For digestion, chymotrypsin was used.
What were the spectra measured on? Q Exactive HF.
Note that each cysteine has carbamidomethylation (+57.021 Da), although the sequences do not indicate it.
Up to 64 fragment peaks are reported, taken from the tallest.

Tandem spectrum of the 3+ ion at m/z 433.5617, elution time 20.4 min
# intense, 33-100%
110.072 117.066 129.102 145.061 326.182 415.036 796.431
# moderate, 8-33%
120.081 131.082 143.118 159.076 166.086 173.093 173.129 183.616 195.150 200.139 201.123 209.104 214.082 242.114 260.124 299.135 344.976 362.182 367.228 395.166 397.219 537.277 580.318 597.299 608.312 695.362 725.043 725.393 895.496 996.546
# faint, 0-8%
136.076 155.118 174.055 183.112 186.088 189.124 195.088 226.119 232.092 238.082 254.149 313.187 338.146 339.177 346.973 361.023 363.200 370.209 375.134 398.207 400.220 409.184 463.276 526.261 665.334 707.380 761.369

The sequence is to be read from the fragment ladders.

Since the precursor at m/z 433.5617 has charge 3+, its neutral mass is 1297.663 Da.

y series, C-terminal end first, starting from the mass of water plus a proton (19.018):
y2 189.124: +170.106 = perhaps A + V, or G + L/I (order unknown)
y3 326.182: +137.058 = H
y4 397.219: +71.037 = A
y5 526.261: +129.042 = E
y6 597.299: +71.038 = A
y7 725.393: +128.094 = K
y8 796.431: +71.038 = A
y9 895.496: +99.065 = V
y10 996.546: +101.050 = T
Interval from the last y ion to the full peptide (MH+): 302.12 = a gap (residues unknown)

b ladder (N-terminus first), start = proton (1.007):
b2 145.061: +144.054 = perhaps G + S (order unknown)
b3 232.092: +87.031 = S

Joining the ladders at b 232.092 and y 996.546: 71.04 = A

Together the steps give (144.054 Da)SATVAKAEAH(170.106 Da), with each open stretch written as its mass.

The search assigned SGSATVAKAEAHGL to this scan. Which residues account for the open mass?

Gap 144.054 -> SG (144.053)
Gap 170.106 -> GL (170.106)
Its calculated mass is 1297.663 Da, and the precursor gives 1297.663.

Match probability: 0.99
Peak assignments:
* 110.072 = Imm-H
* 117.066 = a2
* 145.061 = b2
* 189.124 = y2
* 214.082 = b3-18
* 232.092 = b3
* 242.114 = int SAT-18
* 260.124 = int SAT
* 326.182 = y3
* 338.146 = int EAH
* 363.200 = y7^2
* 395.166 = int EAHG
* 397.219 = y4
* 400.220 = int AKAE
* 409.184 = int AEAH
* 526.261 = y5
* 597.299 = y6
* 707.380 = y7-18
* 725.393 = y7
* 796.431 = y8
* 895.496 = y9
* 996.546 = y10